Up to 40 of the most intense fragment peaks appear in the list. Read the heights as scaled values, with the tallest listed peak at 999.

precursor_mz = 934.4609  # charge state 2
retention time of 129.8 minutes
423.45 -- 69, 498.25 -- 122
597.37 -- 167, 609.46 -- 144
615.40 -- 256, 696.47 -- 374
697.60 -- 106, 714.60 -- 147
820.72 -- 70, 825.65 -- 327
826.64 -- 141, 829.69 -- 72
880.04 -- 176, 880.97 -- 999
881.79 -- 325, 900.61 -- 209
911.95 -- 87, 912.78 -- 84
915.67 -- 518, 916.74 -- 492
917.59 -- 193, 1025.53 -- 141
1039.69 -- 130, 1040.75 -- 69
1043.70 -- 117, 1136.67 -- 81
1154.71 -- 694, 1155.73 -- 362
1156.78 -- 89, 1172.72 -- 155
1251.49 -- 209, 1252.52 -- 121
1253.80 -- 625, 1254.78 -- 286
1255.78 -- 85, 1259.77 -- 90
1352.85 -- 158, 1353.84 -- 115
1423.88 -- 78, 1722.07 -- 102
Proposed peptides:
* EVSEAVVDTLESE(cam)YLK (good, 85%)
* anything else (speculative, 15%)
Monoisotopic mass: 1866.9099 Da; Mass error: -1.4 ppm; Explained intensity: 58%; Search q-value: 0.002; Source protein: Basement membrane-specific heparan sulfate proteoglycan core protein (HSPG2, P98160); Taxon: Homo sapiens; Order taken from the database: E1-V2, S3-E4, T9-L10, Y14-K16
Peak identities: 423.45: y3, 498.25: b5-H2O, 597.37: b6-H2O, 609.46: y4, 615.40: b6, 696.47: y5, 697.60: y5 iso1, 714.60: b7, 820.72: y14²⁺, 825.65: y6, 826.64: y6 iso1, 829.69: b8, 1039.69: y8, 1040.75: y8 iso1, 1043.70: b10, 1136.67: y9-H2O, 1154.71: y9, 1155.73: y9 iso1, 1172.72: b11, 1253.80: y10, 1254.78: y10 iso1, 1259.77: b12, 1352.85: y11, 1353.84: y11 iso1, 1423.88: y12, 1722.07: b15 or y15-NH3

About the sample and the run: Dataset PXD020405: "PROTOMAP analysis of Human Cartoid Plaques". The origin of the sample is Homo sapiens. Sample details: material: carotid atherosclerotic plaque tissue; clinical group: carotid atherosclerosis; method: SDS-PAGE in-gel tryptic digest, label-free LC-MS/MS; fraction: gel band 1. The proteins had been digested by trypsin. Peptide fragmentation: CID. Low-resolution MS/MS; allow 0.5 m/z on fragment masses.